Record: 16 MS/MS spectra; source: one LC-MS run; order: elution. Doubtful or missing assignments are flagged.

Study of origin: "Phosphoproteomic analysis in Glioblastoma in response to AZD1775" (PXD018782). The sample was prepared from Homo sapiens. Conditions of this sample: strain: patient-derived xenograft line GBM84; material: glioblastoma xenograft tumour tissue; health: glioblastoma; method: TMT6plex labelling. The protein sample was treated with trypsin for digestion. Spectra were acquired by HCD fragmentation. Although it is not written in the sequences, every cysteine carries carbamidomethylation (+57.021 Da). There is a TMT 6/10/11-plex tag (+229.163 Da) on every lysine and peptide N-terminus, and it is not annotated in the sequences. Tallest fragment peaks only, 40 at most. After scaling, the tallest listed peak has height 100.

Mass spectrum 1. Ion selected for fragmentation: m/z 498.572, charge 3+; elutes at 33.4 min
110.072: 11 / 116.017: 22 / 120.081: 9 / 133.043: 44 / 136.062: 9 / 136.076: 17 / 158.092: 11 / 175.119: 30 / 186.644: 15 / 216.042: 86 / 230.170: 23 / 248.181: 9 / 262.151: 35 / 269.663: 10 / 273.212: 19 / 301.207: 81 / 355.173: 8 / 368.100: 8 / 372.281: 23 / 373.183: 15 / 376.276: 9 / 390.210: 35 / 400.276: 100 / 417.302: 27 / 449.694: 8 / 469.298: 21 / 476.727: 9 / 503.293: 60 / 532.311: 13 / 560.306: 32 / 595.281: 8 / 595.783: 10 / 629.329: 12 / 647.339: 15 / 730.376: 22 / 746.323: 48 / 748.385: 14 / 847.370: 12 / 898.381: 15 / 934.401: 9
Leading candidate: AVCSTY[+79.9663]LQSR (0.99)
Fragment matches:
175.12: y(1)
262.15: y(2)
390.21: y(3)
503.29: y(4)
746.32: y(5)
847.37: y(6)
934.40: y(7)
301.21: b(1)
400.28: b(2)
560.31: b(3)
647.34: b(4)
748.39: b(5)
158.09: y(1)-NH3
373.18: y(3)-NH3
629.33: b(4)-H2O
730.38: b(5)-H2O
273.21: a(1)
372.28: a(2)
532.31: a(3)
133.04: imm C(cam)
136.08: imm Y
216.04: imm Y(ph)
230.17: cleaved tag

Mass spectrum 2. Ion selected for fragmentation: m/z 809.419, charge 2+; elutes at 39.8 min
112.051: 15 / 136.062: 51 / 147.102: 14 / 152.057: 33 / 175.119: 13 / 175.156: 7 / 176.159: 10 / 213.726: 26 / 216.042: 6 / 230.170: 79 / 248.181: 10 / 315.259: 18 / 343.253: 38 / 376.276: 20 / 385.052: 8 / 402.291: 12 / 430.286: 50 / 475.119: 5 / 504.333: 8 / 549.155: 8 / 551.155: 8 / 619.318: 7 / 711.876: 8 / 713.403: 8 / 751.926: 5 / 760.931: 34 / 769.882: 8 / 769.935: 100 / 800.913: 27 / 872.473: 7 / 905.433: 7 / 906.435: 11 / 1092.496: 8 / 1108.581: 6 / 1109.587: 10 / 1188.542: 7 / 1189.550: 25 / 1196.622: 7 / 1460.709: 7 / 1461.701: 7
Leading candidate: LSPGESAY[+79.9663]QK (0.95)
Fragment matches:
376.28: y(1)
504.33: y(2)
905.43: y(5)
1188.54: y(8)
343.25: b(1)
430.29: b(2)
713.40: b(5)
315.26: a(1)
402.29: a(2)
216.04: imm Y(ph)
230.17: cleaved tag

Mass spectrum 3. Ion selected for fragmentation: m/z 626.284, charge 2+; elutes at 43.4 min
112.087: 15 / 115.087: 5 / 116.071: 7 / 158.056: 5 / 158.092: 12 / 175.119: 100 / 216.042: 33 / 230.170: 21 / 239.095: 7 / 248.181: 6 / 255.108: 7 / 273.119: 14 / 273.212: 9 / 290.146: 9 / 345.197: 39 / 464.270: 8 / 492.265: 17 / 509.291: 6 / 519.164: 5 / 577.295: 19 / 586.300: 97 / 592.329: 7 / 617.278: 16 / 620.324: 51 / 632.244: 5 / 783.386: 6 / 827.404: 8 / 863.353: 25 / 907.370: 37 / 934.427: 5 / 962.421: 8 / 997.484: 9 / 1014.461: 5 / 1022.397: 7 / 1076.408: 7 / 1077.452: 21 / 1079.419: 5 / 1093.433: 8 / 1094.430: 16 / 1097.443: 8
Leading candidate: DFQY[+79.9663]VDR (0.99)
Fragment matches:
175.12: y(1)
290.15: y(2)
632.24: y(4)
907.37: y(6)
345.20: b(1)
492.27: b(2)
620.32: b(3)
863.35: b(4)
962.42: b(5)
1077.45: b(6)
158.09: y(1)-NH3
273.12: y(2)-NH3
464.27: a(2)
592.33: a(3)
934.43: a(5)
577.30: precursor-H3PO4++
617.28: precursor-H2O++
519.16: int FQY[+79.9663]
112.09: imm R-NH3
216.04: imm Y(ph)
230.17: cleaved tag

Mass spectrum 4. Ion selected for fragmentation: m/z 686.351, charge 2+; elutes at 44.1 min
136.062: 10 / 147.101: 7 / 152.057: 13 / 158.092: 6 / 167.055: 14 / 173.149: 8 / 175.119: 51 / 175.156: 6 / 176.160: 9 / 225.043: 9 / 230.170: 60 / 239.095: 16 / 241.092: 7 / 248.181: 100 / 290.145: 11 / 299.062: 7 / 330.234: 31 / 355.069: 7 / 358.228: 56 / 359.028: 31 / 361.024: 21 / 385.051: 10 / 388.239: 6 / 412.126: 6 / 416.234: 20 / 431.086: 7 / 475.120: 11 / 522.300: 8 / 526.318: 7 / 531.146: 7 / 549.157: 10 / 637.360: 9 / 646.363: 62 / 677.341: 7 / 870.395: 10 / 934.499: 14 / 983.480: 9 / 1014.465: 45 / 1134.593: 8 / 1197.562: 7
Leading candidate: QPAY[+79.9663]TLVDR (0.99)
Fragment matches:
175.12: y(1)
290.15: y(2)
1014.47: y(8)
358.23: b(1)
526.32: b(3)
870.40: b(5)
983.48: b(6)
158.09: y(1)-NH3
330.23: a(1)
637.36: precursor-H3PO4++
677.34: precursor-H2O++
412.13: int PAY[+79.9663]
230.17: cleaved tag

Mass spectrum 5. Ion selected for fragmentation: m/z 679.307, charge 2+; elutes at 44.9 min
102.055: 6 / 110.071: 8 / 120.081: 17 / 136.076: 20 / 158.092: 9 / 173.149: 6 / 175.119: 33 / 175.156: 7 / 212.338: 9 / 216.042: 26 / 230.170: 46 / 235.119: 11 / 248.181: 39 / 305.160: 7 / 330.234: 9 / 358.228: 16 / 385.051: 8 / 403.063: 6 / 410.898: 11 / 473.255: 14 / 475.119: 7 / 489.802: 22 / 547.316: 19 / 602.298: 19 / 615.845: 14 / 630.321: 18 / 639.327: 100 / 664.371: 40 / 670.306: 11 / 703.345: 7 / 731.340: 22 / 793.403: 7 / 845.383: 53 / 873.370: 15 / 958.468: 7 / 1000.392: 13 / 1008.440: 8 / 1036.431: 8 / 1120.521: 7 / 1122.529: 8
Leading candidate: QGTY[+79.9663]GGYFR (0.70); or QGTYGGY[+79.9663]FR (0.15)
Too few site-determining ions to place the modification firmly.
Fragment matches under the best match:
175.12: y(1)
1000.39: y(8)
358.23: b(1)
873.37: b(6)
1036.43: b(7)
158.09: y(1)-NH3
305.16: y(2)-NH3
330.23: a(1)
1008.44: a(7)
630.32: precursor-H3PO4++
670.31: precursor-H2O++
120.08: imm F
136.08: imm Y
216.04: imm Y(ph)
230.17: cleaved tag

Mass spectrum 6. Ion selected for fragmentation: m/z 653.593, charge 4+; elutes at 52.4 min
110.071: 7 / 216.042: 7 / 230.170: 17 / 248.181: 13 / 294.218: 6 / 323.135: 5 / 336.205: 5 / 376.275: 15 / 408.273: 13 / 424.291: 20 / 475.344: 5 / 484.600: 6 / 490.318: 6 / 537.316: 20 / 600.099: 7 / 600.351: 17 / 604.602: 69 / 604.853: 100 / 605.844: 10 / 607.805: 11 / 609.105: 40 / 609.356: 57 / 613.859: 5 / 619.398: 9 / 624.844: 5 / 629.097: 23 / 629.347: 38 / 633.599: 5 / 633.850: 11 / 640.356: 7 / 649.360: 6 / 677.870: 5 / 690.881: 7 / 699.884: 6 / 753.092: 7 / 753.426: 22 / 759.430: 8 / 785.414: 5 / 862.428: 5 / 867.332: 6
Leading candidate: KVELS[+79.9663]ES[+79.9663]EEDKGGK (0.90)
Fragment matches:
376.28: y(1)
490.32: y(3)
424.29: y(4)++
294.22: b(1)++
408.27: b(3)++
537.32: y(6)-H2O++
629.10: precursor-H3PO4++++
230.17: cleaved tag
629.35: precursor-H3PO4++++ M+1

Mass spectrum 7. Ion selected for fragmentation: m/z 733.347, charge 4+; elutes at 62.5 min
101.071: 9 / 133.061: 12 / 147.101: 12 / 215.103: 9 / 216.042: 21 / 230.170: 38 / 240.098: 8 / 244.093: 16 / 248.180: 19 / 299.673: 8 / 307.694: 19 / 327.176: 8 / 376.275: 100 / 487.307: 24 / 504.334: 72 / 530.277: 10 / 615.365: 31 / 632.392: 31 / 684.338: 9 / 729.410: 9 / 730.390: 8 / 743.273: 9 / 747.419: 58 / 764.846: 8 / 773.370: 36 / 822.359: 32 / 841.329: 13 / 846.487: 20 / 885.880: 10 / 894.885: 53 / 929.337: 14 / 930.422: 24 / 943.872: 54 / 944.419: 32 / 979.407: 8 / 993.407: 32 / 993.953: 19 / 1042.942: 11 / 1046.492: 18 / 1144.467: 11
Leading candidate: SS[+79.9663]GSGSSVADERVDY[+79.9663]VVVDQQK (0.30); or SSGS[+79.9663]GSSVADERVDY[+79.9663]VVVDQQK (0.30); or S[+79.9663]SGSGSSVADERVDY[+79.9663]VVVDQQK (0.25); or SSGSGS[+79.9663]SVADERVDY[+79.9663]VVVDQQK (0.10)
Too few site-determining ions to place the modification firmly.
Fragment matches under the best match:
376.28: y(1)
504.33: y(2)
632.39: y(3)
747.42: y(4)
846.49: y(5)
1144.47: b(10)
764.85: b(13)++
822.36: b(14)++
943.87: b(15)++
993.41: b(16)++
1042.94: b(17)++
487.31: y(2)-NH3
615.37: y(3)-NH3
729.41: y(4)-H2O
730.39: y(4)-NH3
530.28: b(4)-H3PO4
841.33: b(7)-H2O
1046.49: b(10)-H3PO4
773.37: b(14)-H3PO4++
894.89: b(15)-H3PO4++
944.42: b(16)-H3PO4++
993.95: b(17)-H3PO4++
215.10: int VD
244.09: int DQ
101.07: imm Q
216.04: imm Y(ph)
230.17: cleaved tag

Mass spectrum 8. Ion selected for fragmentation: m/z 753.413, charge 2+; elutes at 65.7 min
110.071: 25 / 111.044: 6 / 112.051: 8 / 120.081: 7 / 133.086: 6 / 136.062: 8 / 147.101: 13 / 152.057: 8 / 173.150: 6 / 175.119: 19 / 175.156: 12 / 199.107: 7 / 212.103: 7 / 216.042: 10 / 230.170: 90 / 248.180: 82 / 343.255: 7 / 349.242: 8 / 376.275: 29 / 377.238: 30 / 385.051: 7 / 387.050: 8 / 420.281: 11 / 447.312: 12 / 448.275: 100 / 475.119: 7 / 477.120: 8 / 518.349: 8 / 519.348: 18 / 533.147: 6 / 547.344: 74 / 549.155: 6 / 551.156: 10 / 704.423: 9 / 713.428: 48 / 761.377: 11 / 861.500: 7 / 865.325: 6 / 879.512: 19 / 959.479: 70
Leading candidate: FAVPTY[+79.9663]AAK (0.95)
Fragment matches:
376.28: y(1)
447.31: y(2)
518.35: y(3)
761.38: y(4)
959.48: y(6)
377.24: b(1)
448.28: b(2)
547.34: b(3)
349.24: a(1)
420.28: a(2)
519.35: a(3)
704.42: precursor-H3PO4++
199.11: int PT
120.08: imm F
216.04: imm Y(ph)
230.17: cleaved tag

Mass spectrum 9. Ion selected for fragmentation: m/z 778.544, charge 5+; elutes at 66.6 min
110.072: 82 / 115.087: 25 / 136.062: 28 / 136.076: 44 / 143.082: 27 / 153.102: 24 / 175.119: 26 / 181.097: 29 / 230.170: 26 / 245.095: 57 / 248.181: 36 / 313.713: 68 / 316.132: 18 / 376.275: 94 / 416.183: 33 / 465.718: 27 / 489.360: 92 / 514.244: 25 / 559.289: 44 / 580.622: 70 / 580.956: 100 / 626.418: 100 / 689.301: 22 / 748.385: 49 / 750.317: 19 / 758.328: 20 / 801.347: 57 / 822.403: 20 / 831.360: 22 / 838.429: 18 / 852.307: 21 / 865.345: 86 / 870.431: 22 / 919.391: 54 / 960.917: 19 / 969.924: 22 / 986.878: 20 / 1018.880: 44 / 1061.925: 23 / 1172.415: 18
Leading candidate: EM[+15.9949]EDDPAGHHNEY[+79.9663]EGIPM[+15.9949]AEEYDYVHLK (0.90)
Fragment matches:
376.28: y(1)
489.36: y(2)
626.42: y(3)
313.71: y(3)++
748.39: y(10)++
870.43: y(12)++
580.62: y(12)+++
750.32: b(4)
865.35: b(5)
1018.88: b(15)++
838.43: y(12)-CH4SO++
801.35: b(5)-CH4SO
245.10: int PM[+15.9949]
316.13: int PM[+15.9949]A
110.07: imm H
136.08: imm Y
230.17: cleaved tag
580.96: y(12)+++ M+1

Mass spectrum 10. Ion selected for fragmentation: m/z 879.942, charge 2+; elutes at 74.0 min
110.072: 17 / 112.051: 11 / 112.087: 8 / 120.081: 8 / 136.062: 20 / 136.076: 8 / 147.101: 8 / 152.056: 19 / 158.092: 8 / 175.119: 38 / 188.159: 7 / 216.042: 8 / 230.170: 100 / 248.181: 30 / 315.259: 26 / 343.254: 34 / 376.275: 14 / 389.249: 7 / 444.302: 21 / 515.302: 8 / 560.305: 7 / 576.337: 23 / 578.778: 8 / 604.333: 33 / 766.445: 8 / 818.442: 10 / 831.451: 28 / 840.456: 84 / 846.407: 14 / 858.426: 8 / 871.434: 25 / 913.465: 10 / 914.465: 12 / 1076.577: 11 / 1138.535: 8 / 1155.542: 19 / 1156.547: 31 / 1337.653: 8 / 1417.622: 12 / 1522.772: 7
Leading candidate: LTCPPDY[+79.9663]TLTLR (0.99)
Fragment matches:
175.12: y(1)
389.25: y(3)
846.41: y(6)
1155.54: y(9)
343.25: b(1)
444.30: b(2)
604.33: b(3)
913.47: b(6)
158.09: y(1)-NH3
315.26: a(1)
576.34: a(3)
112.09: imm R-NH3
136.08: imm Y
216.04: imm Y(ph)
230.17: cleaved tag
914.47: b(6) M+1

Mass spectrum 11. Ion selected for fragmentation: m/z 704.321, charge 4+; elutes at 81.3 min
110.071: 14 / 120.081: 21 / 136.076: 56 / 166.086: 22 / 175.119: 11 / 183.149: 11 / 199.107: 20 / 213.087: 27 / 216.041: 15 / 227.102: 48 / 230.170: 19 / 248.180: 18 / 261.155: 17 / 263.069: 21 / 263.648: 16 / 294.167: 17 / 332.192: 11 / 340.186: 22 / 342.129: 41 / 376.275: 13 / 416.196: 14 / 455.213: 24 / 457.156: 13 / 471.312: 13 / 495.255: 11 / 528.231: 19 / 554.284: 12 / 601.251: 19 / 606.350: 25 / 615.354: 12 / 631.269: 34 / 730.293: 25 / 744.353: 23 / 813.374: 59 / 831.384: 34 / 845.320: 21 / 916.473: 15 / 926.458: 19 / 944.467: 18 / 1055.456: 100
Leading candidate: TGY[+79.9663]LSIVM[+15.9949]DPDELPLDEHCER (0.90)
Fragment matches:
175.12: y(1)
601.25: y(4)
730.29: y(5)
845.32: y(6)
1055.46: y(8)
528.23: y(8)++
631.27: b(3)
744.35: b(4)
831.38: b(5)
944.47: b(6)
813.37: b(5)-H2O
926.46: b(6)-H2O
916.47: a(6)
213.09: int DP
263.07: int M[+15.9949]D
340.19: int ELP
342.13: int PDE
455.21: int PDEL
457.16: int DPDE
110.07: imm H
136.08: imm Y
216.04: imm Y(ph)
230.17: cleaved tag

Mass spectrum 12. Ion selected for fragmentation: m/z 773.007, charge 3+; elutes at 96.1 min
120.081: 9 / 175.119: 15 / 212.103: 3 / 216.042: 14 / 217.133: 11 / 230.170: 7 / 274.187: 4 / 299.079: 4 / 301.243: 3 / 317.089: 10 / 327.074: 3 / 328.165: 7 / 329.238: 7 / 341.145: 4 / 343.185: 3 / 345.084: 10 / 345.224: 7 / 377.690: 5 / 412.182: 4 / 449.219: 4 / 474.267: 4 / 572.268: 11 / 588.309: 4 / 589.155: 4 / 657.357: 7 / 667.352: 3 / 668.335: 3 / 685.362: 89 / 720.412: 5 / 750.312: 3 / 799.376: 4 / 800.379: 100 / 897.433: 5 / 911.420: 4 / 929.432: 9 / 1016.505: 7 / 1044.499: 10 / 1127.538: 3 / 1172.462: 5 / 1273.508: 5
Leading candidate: VY[+79.9663]IDPFTY[+79.9663]EDPNEAVR (0.98)
Fragment matches:
175.12: y(1)
274.19: y(2)
345.22: y(3)
474.27: y(4)
588.31: y(5)
343.19: y(6)++
929.43: y(8)
1172.46: y(9)
1273.51: y(10)
329.24: b(1)
572.27: b(2)
800.38: b(4)
897.43: b(5)
1044.50: b(6)
668.34: y(6)-NH3
911.42: y(8)-H2O
750.31: y(12)-H2O++
1127.54: b(7)-H2O
301.24: a(1)
657.36: a(3)
1016.51: a(6)
212.10: int PN
317.09: int TY[+79.9663]-CO
327.07: int TY[+79.9663]-H2O
341.15: int PNE
345.08: int TY[+79.9663]
412.18: int PNEA
589.16: int TY[+79.9663]ED
120.08: imm F
216.04: imm Y(ph)
230.17: cleaved tag

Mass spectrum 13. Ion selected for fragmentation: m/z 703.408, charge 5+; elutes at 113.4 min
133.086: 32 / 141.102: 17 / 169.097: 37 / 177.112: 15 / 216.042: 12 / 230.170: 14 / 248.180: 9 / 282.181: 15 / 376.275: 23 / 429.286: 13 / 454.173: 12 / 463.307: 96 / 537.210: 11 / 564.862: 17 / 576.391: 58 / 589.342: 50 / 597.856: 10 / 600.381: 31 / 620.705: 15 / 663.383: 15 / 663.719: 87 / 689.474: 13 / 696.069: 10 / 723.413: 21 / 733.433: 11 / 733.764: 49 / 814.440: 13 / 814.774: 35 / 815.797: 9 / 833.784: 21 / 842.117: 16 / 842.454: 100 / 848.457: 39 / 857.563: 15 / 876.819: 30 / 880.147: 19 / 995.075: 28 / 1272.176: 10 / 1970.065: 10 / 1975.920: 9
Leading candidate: KLWLEAMDGKEPIY[+79.9663]TLPAIISK (0.95)
Fragment matches:
376.28: y(1)
463.31: y(2)
576.39: y(3)
689.47: y(4)
857.56: y(6)
429.29: y(6)++
564.86: b(5)++
600.38: b(6)++
723.41: b(8)++
620.71: b(10)+++
995.08: b(11)++
663.72: b(11)+++
696.07: b(12)+++
733.76: b(13)+++
814.77: b(14)+++
1272.18: b(15)++
848.46: b(15)+++
141.10: int PA-CO
169.10: int PA
282.18: int LPA
454.17: int PIY[+79.9663]
216.04: imm Y(ph)
230.17: cleaved tag

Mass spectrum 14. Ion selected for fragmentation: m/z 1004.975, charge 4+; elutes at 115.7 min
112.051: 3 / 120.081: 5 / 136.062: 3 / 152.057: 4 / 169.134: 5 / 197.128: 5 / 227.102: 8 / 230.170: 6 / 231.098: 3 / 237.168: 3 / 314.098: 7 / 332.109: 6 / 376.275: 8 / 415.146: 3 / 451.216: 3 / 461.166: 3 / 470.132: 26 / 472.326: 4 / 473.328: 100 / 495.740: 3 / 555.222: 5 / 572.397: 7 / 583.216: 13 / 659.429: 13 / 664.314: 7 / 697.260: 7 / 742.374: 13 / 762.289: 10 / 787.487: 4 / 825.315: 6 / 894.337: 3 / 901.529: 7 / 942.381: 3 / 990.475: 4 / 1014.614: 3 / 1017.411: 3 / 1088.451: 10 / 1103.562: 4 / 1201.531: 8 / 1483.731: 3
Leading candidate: YSS[+79.9663]DPTGALTEDSIDDTFLPVPEY[+79.9663]INQSVPK (0.50); or YS[+79.9663]SDPTGALTEDSIDDTFLPVPEY[+79.9663]INQSVPK (0.40)
Too few site-determining ions to place the modification firmly.
Fragment matches under the best match:
376.28: y(1)
473.33: y(2)
237.17: y(2)++
572.40: y(3)
659.43: y(4)
787.49: y(5)
901.53: y(6)
1014.61: y(7)
1483.73: y(10)
742.37: y(10)++
762.29: b(4)
1017.41: b(7)
1088.45: b(8)
1201.53: b(9)
664.31: b(4)-H3PO4
942.38: b(6)-H2O
990.48: b(8)-H3PO4
1103.56: b(9)-H3PO4
169.13: int PV-CO
197.13: int PV
227.10: int PE
231.10: int TE
314.10: int EDS-H2O
332.11: int EDS
470.13: int PEY[+79.9663]
583.22: int PEY[+79.9663]I
697.26: int PEY[+79.9663]IN
825.32: int PEY[+79.9663]INQ
120.08: imm F
230.17: cleaved tag

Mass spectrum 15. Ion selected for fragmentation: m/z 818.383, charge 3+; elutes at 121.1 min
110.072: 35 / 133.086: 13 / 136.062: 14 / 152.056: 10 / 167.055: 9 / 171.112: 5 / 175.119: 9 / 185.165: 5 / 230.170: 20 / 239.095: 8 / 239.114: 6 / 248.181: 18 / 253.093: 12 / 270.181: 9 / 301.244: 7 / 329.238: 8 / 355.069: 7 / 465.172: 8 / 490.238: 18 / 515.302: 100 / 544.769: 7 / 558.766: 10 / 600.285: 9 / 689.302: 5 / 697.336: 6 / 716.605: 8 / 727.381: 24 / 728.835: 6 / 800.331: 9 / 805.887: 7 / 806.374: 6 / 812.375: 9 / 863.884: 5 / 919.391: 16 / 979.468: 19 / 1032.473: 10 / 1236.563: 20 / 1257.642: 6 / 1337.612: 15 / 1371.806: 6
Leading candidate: VADPDHDHTGFLTEY[+79.9663]VATR (0.99)
Fragment matches:
175.12: y(1)
689.30: y(5)
919.39: y(7)
1032.47: y(8)
1236.56: y(10)
1337.61: y(11)
863.88: y(14)++
329.24: b(1)
515.30: b(3)
727.38: b(5)
979.47: b(7)
490.24: b(7)++
558.77: b(8)++
800.33: y(6)-H2O
728.84: y(12)-H2O++
600.29: b(9)-H2O++
301.24: a(1)
812.38: precursor-H2O+++
171.11: int VA
239.11: int HT
253.09: int DH
465.17: int DPDH
110.07: imm H
230.17: cleaved tag

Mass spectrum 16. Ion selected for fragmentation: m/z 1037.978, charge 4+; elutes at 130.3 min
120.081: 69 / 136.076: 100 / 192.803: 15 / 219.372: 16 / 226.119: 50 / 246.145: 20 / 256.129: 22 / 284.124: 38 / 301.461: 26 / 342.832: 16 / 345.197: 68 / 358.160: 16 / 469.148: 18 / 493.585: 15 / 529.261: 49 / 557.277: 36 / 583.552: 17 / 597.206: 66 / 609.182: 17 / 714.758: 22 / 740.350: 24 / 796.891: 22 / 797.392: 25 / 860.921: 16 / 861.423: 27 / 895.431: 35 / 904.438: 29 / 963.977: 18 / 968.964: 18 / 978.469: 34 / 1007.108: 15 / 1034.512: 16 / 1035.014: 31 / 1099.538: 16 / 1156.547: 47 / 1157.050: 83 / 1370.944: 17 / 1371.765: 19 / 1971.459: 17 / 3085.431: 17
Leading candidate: DPDERPTFEYIQSFLEDYFTATEPQY[+79.9663]QPGENL (0.55); or DPDERPTFEYIQSFLEDY[+79.9663]FTATEPQYQPGENL (0.35)
Too few site-determining ions to place the modification firmly.
Fragment matches under the best match:
246.15: y(2)
529.26: y(5)
345.20: b(1)
557.28: b(3)
740.35: b(10)++
796.89: b(11)++
860.92: b(12)++
904.44: b(13)++
1034.51: b(15)++
1156.55: b(17)++
358.16: y(3)-NH3
895.43: b(13)-H2O++
968.96: b(14)-H2O++
226.12: int PQ
284.12: int PGE
469.15: int PQY[+79.9663]
597.21: int PQY[+79.9663]Q
120.08: imm F
136.08: imm Y
797.39: b(11)++ M+1
861.42: b(12)++ M+1
1035.01: b(15)++ M+1
1157.05: b(17)++ M+1